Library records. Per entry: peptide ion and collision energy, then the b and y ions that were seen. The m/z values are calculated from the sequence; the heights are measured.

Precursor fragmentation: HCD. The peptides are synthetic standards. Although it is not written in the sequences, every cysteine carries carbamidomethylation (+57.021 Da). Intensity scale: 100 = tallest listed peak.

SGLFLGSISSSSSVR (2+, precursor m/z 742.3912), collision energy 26
• 175.119, 3.00 [y(1)]
• 258.145, 33.01 [b(3)]
• 361.219, 2.00 [y(3)]
• 405.213, 32.01 [b(4)]
• 448.251, 4.00 [y(4)]
• 518.297, 23.00 [b(5)]
• 535.283, 6.00 [y(5)]
• 540.288, 3.00 [y(11)++]
• 575.319, 5.00 [b(6)]
• 613.822, 11.00 [y(12)++]
• 622.315, 13.00 [y(6)]
• 662.351, 4.00 [b(7)]
• 670.364, 2.00 [y(13)++]
• 709.348, 48.00 [y(7)]
• 775.435, 3.00 [b(8)]
• 822.432, 17.00 [y(8)]
• 862.467, 1.00 [b(9)]
• 909.464, 22.00 [y(9)]
• 966.485, 100.00 [y(10)]
• 1079.569, 33.01 [y(11)]
• 1226.638, 7.00 [y(12)]

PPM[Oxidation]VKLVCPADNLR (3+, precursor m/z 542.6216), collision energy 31
• 175.119, 5.00 [y(1)]
• 195.113, 2.00 [b(2)]
• 288.203, 2.00 [y(2)]
• 341.701, 3.00 [b(6)++]
• 342.148, 2.00 [b(3)]
• 343.185, 23.00 [y(6)++]
• 391.236, 4.00 [b(7)++]
• 402.246, 13.00 [y(3)]
• 423.200, 13.00 [y(7)++]
• 441.217, 3.00 [b(4)]
• 471.251, 7.00 [b(8)++]
• 517.273, 13.00 [y(4)]
• 569.312, 7.00 [b(5)]
• 588.310, 14.00 [y(5)]
• 593.324, 2.00 [y(10)++]
• 612.809, 2.00 [b(11)++]
• 642.858, 1.00 [y(11)++]
• 682.396, 5.00 [b(6)]
• 685.363, 100.00 [y(6)]
• 716.376, 3.00 [y(12)++]
• 764.902, 10.00 [y(13)++]
• 781.464, 4.00 [b(7)]
• 845.393, 20.00 [y(7)]
• 941.495, 2.00 [b(8)]
• 944.462, 5.00 [y(8)]
• 1057.546, 3.00 [y(9)]

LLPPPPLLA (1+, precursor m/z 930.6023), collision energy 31
• 227.175, 1.00 [b(2)]
• 324.228, 1.00 [b(3)]
• 413.276, 3.00 [y(4)]
• 421.281, 4.00 [b(4)]
• 510.329, 37.01 [y(5)]
• 518.334, 3.00 [b(5)]
• 607.381, 27.00 [y(6)]
• 615.386, 5.00 [b(6)]
• 704.434, 100.00 [y(7)]

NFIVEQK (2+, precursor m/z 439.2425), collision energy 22
• 147.113, 3.00 [y(1)]
• 262.119, 38.99 [b(2)]
• 275.171, 7.00 [y(2)]
• 308.687, 2.00 [y(5)++]
• 375.203, 20.00 [b(3)]
• 382.221, 9.00 [y(6)++]
• 404.214, 11.00 [y(3)]
• 474.271, 2.00 [b(4)]
• 503.282, 60.99 [y(4)]
• 616.366, 100.00 [y(5)]
• 763.435, 7.00 [y(6)]

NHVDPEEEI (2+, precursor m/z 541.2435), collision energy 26
• 132.102, 54.00 [y(1)]
• 252.109, 12.00 [b(2)]
• 261.145, 15.00 [y(2)]
• 282.132, 2.00 [b(5)++]
• 346.654, 9.00 [b(6)++]
• 351.178, 15.00 [b(3)]
• 390.187, 4.00 [y(3)]
• 411.175, 15.00 [b(7)++]
• 466.204, 49.00 [b(4)]
• 475.696, 13.00 [b(8)++]
• 563.257, 8.00 [b(5)]
• 616.282, 5.00 [y(5)]
• 692.300, 64.99 [b(6)]
• 821.342, 96.00 [b(7)]
• 950.385, 100.00 [b(8)]

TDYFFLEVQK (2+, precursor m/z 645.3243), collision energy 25
• 147.113, 16.00 [y(1)]
• 217.082, 50.00 [b(2)]
• 275.171, 7.00 [y(2)]
• 374.240, 13.00 [y(3)]
• 380.145, 52.00 [b(3)]
• 455.755, 2.00 [y(7)++]
• 503.282, 24.00 [y(4)]
• 527.214, 12.00 [b(4)]
• 537.287, 15.00 [y(8)++]
• 616.366, 39.99 [y(5)]
• 674.282, 7.00 [b(5)]
• 763.435, 100.00 [y(6)]
• 787.366, 5.00 [b(6)]
• 910.503, 77.98 [y(7)]
• 916.409, 3.00 [b(7)]
• 1073.567, 52.00 [y(8)]
• 1188.594, 7.00 [y(9)]

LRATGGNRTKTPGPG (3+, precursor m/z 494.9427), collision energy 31
• 173.092, 75.00 [y(2)]
• 230.114, 14.00 [y(3)]
• 270.192, 2.00 [b(2)]
• 327.166, 36.01 [y(4)]
• 413.736, 6.00 [b(8)++]
• 428.214, 4.00 [y(5)]
• 464.254, 8.00 [y(9)++]
• 492.765, 2.00 [y(10)++]
• 521.275, 3.00 [y(11)++]
• 528.307, 18.01 [b(10)++]
• 556.320, 3.00 [b(6)]
• 571.799, 3.00 [y(12)++]
• 578.831, 28.00 [b(11)++]
• 607.318, 12.00 [y(13)++]
• 627.357, 5.00 [b(12)++]
• 655.868, 100.00 [b(13)++]
• 657.357, 3.00 [y(7)]
• 1041.544, 1.00 [y(11)]

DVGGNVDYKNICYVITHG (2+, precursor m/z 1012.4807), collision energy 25
• 213.098, 68.02 [y(2)]
• 314.146, 100.00 [y(3)]
• 427.230, 49.00 [y(4)]
• 443.188, 23.00 [b(5)]
• 526.298, 20.00 [y(5)]
• 542.257, 22.00 [b(6)]
• 657.284, 38.99 [b(7)]
• 684.342, 12.00 [y(11)++]
• 689.362, 11.00 [y(6)]
• 749.835, 20.00 [b(13)++]
• 791.390, 17.00 [y(13)++]
• 799.369, 23.00 [b(14)++]
• 820.347, 16.00 [b(8)]
• 848.412, 18.99 [y(14)++]
• 849.392, 29.00 [y(7)]
• 876.922, 18.01 [y(15)++]
• 905.433, 81.98 [y(16)++]
• 906.435, 17.00 [b(16)++]
• 954.967, 70.02 [y(17)++]
• 962.476, 13.00 [y(8)]
• 974.965, 73.00 [b(17)++]
• 1076.519, 34.01 [y(9)]
• 1175.569, 18.01 [b(11)]
• 1204.614, 20.00 [y(10)]
• 1367.678, 23.00 [y(11)]

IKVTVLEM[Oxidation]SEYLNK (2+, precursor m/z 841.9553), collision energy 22
• 147.113, 29.00 [y(1)]
• 242.186, 75.98 [b(2)]
• 261.156, 64.99 [y(2)]
• 341.255, 46.00 [b(3)]
• 374.240, 31.01 [y(3)]
• 537.303, 29.00 [y(4)]
• 541.371, 68.99 [b(5)]
• 654.455, 68.99 [b(6)]
• 655.339, 37.99 [b(11)++]
• 753.378, 35.01 [y(6)]
• 783.497, 25.00 [b(7)]
• 785.413, 40.99 [y(13)++]
• 900.413, 32.01 [y(7)]
• 1029.456, 93.02 [y(8)]
• 1146.608, 25.00 [b(10)]
• 1309.671, 37.01 [b(11)]
• 1342.656, 97.02 [y(11)]
• 1422.755, 52.00 [b(12)]
• 1441.724, 100.00 [y(12)]

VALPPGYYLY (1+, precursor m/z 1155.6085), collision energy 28
• 284.197, 1.00 [b(3)]
• 381.250, 2.00 [b(4)]
• 698.387, 8.00 [b(7)]
• 775.366, 5.00 [y(6)]
• 861.451, 9.00 [b(8)]
• 872.419, 100.00 [y(7)]
• 974.535, 6.00 [b(9)]
• 985.503, 6.00 [y(8)]

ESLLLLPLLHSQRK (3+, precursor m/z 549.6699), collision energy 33
• 217.082, 6.00 [b(2)]
• 328.185, 2.00 [y(5)++]
• 330.166, 5.00 [b(3)]
• 384.727, 5.00 [y(6)++]
• 431.272, 1.00 [y(3)]
• 441.269, 4.00 [y(7)++]
• 443.250, 1.00 [b(4)]
• 489.796, 100.00 [y(8)++]
• 518.305, 9.00 [y(4)]
• 546.338, 43.99 [y(9)++]
• 602.880, 30.00 [y(10)++]
• 655.363, 18.99 [y(5)]
• 659.422, 15.00 [y(11)++]
• 715.964, 4.00 [y(12)++]
• 768.448, 11.00 [y(6)]
• 881.532, 6.00 [y(7)]
• 978.584, 27.00 [y(8)]
• 1091.668, 2.00 [y(9)]

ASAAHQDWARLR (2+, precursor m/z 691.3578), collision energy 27
• 175.119, 31.52 [y(1)]
• 288.203, 10.87 [y(2)]
• 438.210, 14.14 [b(5)]
• 541.286, 21.74 [y(8)++]
• 566.268, 9.78 [b(6)]
• 576.805, 8.70 [y(9)++]
• 604.302, 7.61 [b(11)++]
• 612.323, 10.87 [y(10)++]
• 655.839, 9.78 [y(11)++]
• 681.295, 100.00 [b(7)]
• 701.421, 97.80 [y(5)]
• 816.448, 9.78 [y(6)]
• 938.411, 5.44 [b(9)]
• 944.506, 5.44 [y(7)]
• 1094.513, 10.87 [b(10)]
• 1207.597, 19.57 [b(11)]

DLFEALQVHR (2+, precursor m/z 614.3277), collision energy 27
• 175.119, 22.00 [y(1)]
• 229.118, 50.98 [b(2)]
• 312.178, 29.00 [y(2)]
• 326.698, 1.00 [y(5)++]
• 362.217, 8.00 [y(6)++]
• 376.187, 27.00 [b(3)]
• 411.246, 26.00 [y(3)]
• 426.738, 11.00 [y(7)++]
• 500.272, 100.00 [y(8)++]
• 505.229, 18.99 [b(4)]
• 539.305, 46.00 [y(4)]
• 556.814, 12.00 [y(9)++]
• 576.266, 20.00 [b(5)]
• 652.389, 47.00 [y(5)]
• 689.350, 9.00 [b(6)]
• 723.426, 70.02 [y(6)]
• 817.409, 3.00 [b(7)]
• 852.469, 58.98 [y(7)]
• 916.477, 4.00 [b(8)]
• 999.537, 35.01 [y(8)]
• 1053.536, 5.00 [b(9)]